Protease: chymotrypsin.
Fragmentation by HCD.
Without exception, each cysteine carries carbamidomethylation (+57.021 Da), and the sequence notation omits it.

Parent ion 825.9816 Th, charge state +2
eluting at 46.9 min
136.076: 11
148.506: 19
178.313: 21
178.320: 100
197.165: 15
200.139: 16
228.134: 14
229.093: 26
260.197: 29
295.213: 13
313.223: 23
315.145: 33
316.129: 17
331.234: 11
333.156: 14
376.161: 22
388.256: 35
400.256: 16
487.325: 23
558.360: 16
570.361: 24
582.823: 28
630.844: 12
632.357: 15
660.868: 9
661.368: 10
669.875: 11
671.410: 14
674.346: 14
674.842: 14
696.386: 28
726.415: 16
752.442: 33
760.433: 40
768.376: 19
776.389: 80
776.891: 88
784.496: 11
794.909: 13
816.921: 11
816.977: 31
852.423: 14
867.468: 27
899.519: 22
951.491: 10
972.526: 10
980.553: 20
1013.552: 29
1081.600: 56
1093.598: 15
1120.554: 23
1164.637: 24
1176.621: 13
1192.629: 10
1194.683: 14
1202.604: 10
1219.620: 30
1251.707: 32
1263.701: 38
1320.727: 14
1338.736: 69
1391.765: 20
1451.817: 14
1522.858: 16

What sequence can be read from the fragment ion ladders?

The precursor ion at m/z 825.9816 carries charge 2+, so its neutral mass is 1649.949 Da.

Here is the y series, read from the C-terminus and starting from water plus a proton (19.018):
y2 260.197: +241.179 = a gap consistent with K + L/I
y3 331.234: +71.037 = A
y4 388.256: +57.022 = G
y5 487.325: +99.069 = V
y6 558.360: +71.035 = A
y8 752.442: +194.082 = a gap consistent with G + H
y9 867.468: +115.026 = D
y10 980.553: +113.085 = L/I
y11 1081.600: +101.047 = T
y12 1194.683: +113.083 = L/I
y13 1251.707: +57.024 = G
y14 1338.736: +87.029 = S
y15 1451.817: +113.081 = L/I
y16 1522.858: +71.041 = A
Last y ion to MH+: 128.10 = K

b ladder (N-terminus first), start = proton (1.007):
b2 200.139: +199.132 = a gap consistent with A + K
b3 313.223: +113.084 = L/I
b4 400.256: +87.033 = S
b6 570.361: +170.105 = a gap consistent with A + V, or G + L/I
b7 671.410: +101.049 = T
b8 784.496: +113.086 = L/I
b9 899.519: +115.023 = D
b11 1093.598: +194.079 = a gap consistent with G + H
b12 1164.637: +71.039 = A
b13 1263.701: +99.064 = V
b14 1320.727: +57.026 = G
b15 1391.765: +71.038 = A
Last b ion to MH+ minus water: 241.18 = a gap consistent with K + L/I

What the steps support is KALSGLTLD<194.079>AVGA<241.179>; they leave the rest open. Leu and Ile weigh the same, so both are written L.

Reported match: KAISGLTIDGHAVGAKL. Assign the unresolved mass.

194.079: GH, 194.080 by calculation
241.179: KL, 241.179 by calculation
Total: 1649.946 Da calculated, 1649.949 Da from the precursor.

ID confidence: very high, 99%
Ions assigned:
1338.74,y14
1081.60,y11
760.43,b16^2+
1263.70,b13
388.26,y4
752.44,y8
1251.71,y13
816.98,p-H2O^2+
260.20,y2
696.39,b15^2+
582.82,b12^2+
867.47,y9
570.36,b6
1164.64,b12
313.22,b3
487.33,y5
899.52,b9
1391.77,b15
980.55,y10
400.26,b4
1522.86,y16
200.14,b2
726.42,y15^2+
558.36,y6
1093.60,b11
632.36,b13^2+
228.13,internal-AVG
1194.68,y12
1320.73,b14
671.41,b7
1451.82,y15
295.21,b3-H2O
669.88,y14^2+
784.50,b8
331.23,y3
661.37,b14^2+ iso1
660.87,b14^2+